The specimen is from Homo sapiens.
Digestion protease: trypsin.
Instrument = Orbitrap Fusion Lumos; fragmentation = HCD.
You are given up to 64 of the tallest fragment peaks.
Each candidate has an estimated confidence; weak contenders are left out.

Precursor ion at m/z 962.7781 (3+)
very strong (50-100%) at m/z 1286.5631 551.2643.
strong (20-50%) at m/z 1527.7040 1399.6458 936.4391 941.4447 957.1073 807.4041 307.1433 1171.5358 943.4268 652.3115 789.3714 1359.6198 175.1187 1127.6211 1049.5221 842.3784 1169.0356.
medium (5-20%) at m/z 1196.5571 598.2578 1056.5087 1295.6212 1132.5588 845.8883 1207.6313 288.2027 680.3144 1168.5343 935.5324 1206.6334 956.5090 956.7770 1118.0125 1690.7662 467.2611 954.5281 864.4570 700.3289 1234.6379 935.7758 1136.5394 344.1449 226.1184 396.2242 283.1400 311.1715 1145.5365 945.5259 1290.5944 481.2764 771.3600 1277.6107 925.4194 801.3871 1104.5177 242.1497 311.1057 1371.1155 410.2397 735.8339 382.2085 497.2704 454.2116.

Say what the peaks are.
- 242.1497: internal-LQ
- 307.1433: y2
- 311.1057: internal-YM[+15.9949]
- 344.1449: internal-LDD
- 454.2116: y3
- 551.2643: y4
- 598.2578: b6
- 652.3115: y5
- 680.3144: y10^2
- 700.3289: b13^2
- 735.8339: y11-NH3^2
- 771.3600: y6-H2O
- 789.3714: y6
- 842.3784: b8
- 845.8883: b15^2
- 925.4194: b9-H2O
- 936.4391: y7
- 941.4447: prec-CH4SO^3
- 943.4268: b9
- 956.7770: prec-H2O^3
- 957.1073: prec-NH3^3
- 1049.5221: y8
- 1056.5087: b10
- 1118.0125: b19^2
- 1132.5588: y9-CH4SO
- 1168.5343: b20^2
- 1169.0356: b20^2+i
- 1171.5358: b11
- 1196.5571: y9
- 1286.5631: b12
- 1290.5944: b22^2
- 1295.6212: y10-CH4SO
- 1359.6198: y10
- 1399.6458: b13
- 1527.7040: b14
- 1690.7662: b15

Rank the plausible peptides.
[-17.0265]-QAGSDRPFTLDDLQYM[+15.9949]IFHTPFC[+57.0215]K 99%

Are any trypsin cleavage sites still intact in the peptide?
The peptide contains none.